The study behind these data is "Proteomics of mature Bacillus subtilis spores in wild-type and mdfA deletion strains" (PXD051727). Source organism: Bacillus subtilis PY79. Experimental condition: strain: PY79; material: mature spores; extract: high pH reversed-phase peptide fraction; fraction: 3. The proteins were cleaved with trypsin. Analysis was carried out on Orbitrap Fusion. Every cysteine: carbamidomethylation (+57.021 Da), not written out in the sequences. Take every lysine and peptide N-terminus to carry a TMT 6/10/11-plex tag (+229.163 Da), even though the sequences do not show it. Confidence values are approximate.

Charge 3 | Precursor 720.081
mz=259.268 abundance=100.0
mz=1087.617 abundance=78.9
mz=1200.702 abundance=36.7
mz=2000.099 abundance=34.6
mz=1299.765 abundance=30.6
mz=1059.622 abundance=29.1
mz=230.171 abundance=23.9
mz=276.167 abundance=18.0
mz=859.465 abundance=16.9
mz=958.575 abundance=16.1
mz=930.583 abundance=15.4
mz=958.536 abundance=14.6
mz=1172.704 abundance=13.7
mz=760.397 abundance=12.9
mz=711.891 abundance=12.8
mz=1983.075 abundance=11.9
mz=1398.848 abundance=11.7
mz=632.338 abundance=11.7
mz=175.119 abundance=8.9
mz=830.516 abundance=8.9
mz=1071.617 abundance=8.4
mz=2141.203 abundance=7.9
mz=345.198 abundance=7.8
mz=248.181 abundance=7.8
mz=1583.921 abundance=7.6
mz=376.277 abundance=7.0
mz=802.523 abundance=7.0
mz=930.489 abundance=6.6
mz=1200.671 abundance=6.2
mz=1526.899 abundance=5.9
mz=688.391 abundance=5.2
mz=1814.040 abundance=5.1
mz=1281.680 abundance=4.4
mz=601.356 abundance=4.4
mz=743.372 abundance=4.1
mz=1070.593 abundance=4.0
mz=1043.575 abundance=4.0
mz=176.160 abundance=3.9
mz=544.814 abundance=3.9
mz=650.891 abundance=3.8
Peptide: DKQQEIVVQGAVETR
How sure: very high
Close rivals: nothing close
Formula: C87[13C]8H162N24[15N]2O30; Calculated mass: 2157.2159 Da; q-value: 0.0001; From protein: DNA-directed RNA polymerase subunit beta' (rpoC, P37871); Protein positions: 986-1000; Precursor neutral mass: 2157.221 Da; Residues whose order the peaks leave open: K2-Q3, A11-E13
Ions assigned: y1 at 175.119; y2 at 276.167; y6 at 632.338; y7 at 760.397; y8 at 859.465; y9 at 958.536; y10 at 1071.617; y11 at 1200.671; y14 at 1814.040; b1 at 345.198; b3 at 830.516; b4 at 958.575; b5 at 1087.617; b6 at 1200.702; b7 at 1299.765; b8 at 1398.848; b9 at 1526.899; b10 at 1583.921; y7-NH3 at 743.372; b5-NH3 at 1070.593; a3 at 802.523; a4 at 930.583; a5 at 1059.622; a6 at 1172.704; tag ion at 230.171